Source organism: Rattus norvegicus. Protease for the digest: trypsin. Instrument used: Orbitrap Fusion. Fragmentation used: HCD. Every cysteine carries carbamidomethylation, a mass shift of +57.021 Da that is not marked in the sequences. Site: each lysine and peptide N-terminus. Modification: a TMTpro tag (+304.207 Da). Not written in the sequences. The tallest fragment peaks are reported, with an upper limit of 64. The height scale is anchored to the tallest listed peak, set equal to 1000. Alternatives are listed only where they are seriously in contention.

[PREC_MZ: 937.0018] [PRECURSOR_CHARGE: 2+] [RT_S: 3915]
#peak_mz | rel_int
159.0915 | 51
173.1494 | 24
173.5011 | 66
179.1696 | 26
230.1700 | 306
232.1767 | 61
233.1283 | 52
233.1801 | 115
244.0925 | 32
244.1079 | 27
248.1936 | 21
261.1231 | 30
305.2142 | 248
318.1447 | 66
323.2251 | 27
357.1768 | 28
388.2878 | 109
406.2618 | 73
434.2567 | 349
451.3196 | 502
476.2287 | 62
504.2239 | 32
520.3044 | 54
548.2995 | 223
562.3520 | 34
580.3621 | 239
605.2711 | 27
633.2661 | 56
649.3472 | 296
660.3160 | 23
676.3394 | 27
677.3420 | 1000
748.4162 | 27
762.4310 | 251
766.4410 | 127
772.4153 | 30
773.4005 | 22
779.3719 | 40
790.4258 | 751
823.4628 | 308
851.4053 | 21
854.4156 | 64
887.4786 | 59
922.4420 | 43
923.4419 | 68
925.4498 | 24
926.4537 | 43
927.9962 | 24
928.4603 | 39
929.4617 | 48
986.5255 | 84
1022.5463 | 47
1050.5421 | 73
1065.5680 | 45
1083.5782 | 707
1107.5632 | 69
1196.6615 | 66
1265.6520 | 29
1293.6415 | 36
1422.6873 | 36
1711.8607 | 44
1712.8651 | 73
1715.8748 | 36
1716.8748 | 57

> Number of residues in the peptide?
The peptide has 10 residues.

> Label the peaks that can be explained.
677.3420 b3; 790.4258 b4; 1083.5782 y6; 451.3196 y1; 434.2567 b1; 823.4628 y4; 649.3472 a3; 762.4310 a4; 305.2142 tag ion; 580.3621 y2; 548.2995 b2; 766.4410 y3; 986.5255 y5; 1050.5421 b6; 406.2618 a1; 1107.5632 b7; 318.1447 internal PYG; 1196.6615 y7; 887.4786 b5; 633.2661 internal PYGWE; 520.3044 a2; 233.1283 internal PY-CO; 159.0915 W immonium; 1022.5463 a6; 1065.5680 y6-H2O; 1293.6415 b8; 1422.6873 b9; 562.3520 y2-H2O; 504.2239 internal PYGW; 244.0925 internal NE; 261.1231 internal PY; 772.4153 b4-H2O; 1265.6520 a8; 357.1768 internal NEL; 244.1079 internal GW; 927.9962 prec-H2O^2; 660.3160 b3-NH3; 773.4005 b4-NH3

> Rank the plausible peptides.
ENELPYGWEK, 99%